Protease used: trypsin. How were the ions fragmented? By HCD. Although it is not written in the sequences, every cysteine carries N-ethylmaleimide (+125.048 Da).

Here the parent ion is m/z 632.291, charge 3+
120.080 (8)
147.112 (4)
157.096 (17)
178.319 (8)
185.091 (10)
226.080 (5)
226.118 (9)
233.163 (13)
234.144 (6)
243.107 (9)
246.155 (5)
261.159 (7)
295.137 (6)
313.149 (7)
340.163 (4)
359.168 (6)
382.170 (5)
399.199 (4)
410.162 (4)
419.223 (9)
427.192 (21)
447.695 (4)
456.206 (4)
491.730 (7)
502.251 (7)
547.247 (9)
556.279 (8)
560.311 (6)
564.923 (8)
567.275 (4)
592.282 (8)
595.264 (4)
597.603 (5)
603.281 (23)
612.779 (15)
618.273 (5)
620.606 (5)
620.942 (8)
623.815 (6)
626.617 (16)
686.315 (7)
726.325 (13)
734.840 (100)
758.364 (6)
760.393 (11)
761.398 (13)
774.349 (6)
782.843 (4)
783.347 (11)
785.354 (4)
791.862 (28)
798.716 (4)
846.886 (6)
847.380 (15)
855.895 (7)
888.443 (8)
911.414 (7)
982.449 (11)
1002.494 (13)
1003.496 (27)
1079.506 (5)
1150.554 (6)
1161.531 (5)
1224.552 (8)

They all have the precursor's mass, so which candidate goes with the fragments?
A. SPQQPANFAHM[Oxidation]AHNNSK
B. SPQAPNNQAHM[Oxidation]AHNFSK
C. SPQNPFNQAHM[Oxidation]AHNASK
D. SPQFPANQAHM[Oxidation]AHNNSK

Final answer: C, SPQNPFNQAHM[Oxidation]AHNASK.

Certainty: 99%
Ion assignments: y1 = 147.112 | y2 = 234.144 | y4 = 419.223 | y5 = 556.279 | y7 = 774.349 | y8 = 911.414 | y8^2 = 456.206 | y9 = 982.449 | y9^2 = 491.730 | y11 = 1224.552 | y11^2 = 612.779 | y12^2 = 686.315 | y13^2 = 734.840 | y14^2 = 791.862 | y15^2 = 855.895 | y16^3 = 603.281 | b2 = 185.091 | b3 = 313.149 | b4 = 427.192 | b7 = 785.354 | y8-17^2 = 447.695 | y10-17^2 = 547.247 | y13-17^2 = 726.325 | y14-18^2 = 782.843 | y14-17^2 = 783.347 | y15-18^2 = 846.886 | y15-17^2 = 847.380 | b3-18 = 295.137 | b4-17 = 410.162 | a2 = 157.096 | a4 = 399.199 | parent-17^3 = 626.617 | internal PQ = 226.118 | internal QN = 243.107 | internal PQN = 340.163 | internal NPF = 359.168 | immonium F = 120.080